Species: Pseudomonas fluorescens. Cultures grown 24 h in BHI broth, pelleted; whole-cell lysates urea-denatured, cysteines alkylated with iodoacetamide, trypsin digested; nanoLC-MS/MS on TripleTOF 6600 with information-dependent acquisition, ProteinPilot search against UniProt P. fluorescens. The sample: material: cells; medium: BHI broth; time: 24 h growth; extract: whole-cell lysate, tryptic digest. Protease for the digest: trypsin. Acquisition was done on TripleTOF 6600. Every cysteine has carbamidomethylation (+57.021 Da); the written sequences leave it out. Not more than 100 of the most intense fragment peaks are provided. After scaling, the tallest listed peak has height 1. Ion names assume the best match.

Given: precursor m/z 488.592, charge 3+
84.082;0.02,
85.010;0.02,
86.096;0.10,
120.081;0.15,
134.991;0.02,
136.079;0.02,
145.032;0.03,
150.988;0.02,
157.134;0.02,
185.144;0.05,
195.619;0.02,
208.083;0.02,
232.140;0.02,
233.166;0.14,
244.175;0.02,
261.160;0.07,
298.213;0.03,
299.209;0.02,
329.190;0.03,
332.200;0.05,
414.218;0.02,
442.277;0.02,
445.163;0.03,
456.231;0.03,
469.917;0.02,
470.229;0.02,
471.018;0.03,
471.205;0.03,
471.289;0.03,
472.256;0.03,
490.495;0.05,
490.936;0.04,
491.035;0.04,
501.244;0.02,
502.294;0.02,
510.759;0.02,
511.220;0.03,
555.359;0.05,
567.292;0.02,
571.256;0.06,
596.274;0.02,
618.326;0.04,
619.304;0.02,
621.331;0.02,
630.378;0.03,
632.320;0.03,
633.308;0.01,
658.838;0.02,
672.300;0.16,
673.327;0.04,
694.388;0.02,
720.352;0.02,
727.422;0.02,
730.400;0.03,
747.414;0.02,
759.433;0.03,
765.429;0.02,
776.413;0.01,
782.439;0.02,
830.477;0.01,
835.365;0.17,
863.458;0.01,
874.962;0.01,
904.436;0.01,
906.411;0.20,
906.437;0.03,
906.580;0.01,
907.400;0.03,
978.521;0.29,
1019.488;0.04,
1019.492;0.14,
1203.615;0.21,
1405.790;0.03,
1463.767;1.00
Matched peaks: 86.096 = imm(L/I), 120.081 = imm(F), 232.140 = y2, 233.166 = a2, 261.160 = b2, 298.213 = int(LAL), 332.200 = b3, 456.231 = y4, 501.244 = y9-H2O^2, 571.256 = y5, 672.300 = y6, 835.365 = y7, 906.411 = y8, 1019.492 = y9, 1203.615 = y11, 1463.767 = precursor
Possible peptides:
1. FLALLAYTDSHGR (prob. 99%)
Modified residues: none
Elemental formula: C67H102N18O19
Calculated monoisotopic mass: 1462.7569 Da
Intensity explained: 61%
Backbone bonds with an ion: 9 of 12
Protein match: Small ribosomal subunit protein bS18 (rpsR, Q3KIX7)
Residues: 64-76
Neutral mass: 1462.754 Da